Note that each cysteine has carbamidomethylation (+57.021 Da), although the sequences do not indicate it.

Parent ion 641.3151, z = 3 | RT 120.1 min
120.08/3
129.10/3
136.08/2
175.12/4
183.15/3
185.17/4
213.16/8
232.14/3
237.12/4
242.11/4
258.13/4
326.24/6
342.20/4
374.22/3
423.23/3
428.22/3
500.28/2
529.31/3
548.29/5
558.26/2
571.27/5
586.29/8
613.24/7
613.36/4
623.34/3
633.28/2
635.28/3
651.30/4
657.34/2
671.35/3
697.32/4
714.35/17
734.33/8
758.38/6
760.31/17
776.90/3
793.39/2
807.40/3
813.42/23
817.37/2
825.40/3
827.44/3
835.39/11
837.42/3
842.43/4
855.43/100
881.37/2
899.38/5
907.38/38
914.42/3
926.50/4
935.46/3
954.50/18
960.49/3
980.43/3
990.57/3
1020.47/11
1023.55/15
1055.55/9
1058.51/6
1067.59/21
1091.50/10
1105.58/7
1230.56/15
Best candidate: TYKEETM[+15.9949]PIVQYFEK (very high)
PTMs: oxidation on M7; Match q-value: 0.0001; Order not shown by the fragments: T1-E5, T6-M7, F13-K15
Fragment matches: {"Imm-F": 120.08, "y(1)-H2O": 129.10, "Imm-Y": 136.08, "a(2)": 237.12, "y(3)": 423.23, "y(4)": 586.29, "b(5)-H2O": 633.28, "b(5)": 651.30, "y(5)-NH3": 697.32, "y(5)": 714.35, "b(6)-H2O": 734.33, "y(6)": 813.42, "b(7)-CH4SO": 835.39, "b(7)-H2O": 881.37, "b(7)": 899.38, "y(7)": 926.50, "y(8)": 1023.55, "b(9)-H2O": 1091.50}

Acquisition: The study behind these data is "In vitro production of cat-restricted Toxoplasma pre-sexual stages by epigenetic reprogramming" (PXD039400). The study's record names Homo sapiens and Toxoplasma gondii RH. The sample: strain: RH AP2XII-1 mAID / AP2XI-2 mAID; material: infected human foreskin fibroblast cells; genotype: AP2XII-1 and AP2XI-2 conditional double knockdown (auxin-inducible degron); treatment: indole-3-acetic acid (AP2 depletion); time: 48 h; medium: DMEM with 10% fetal bovine serum. The protein sample was treated with trypsin for digestion. Acquisition was done on Q Exactive HF.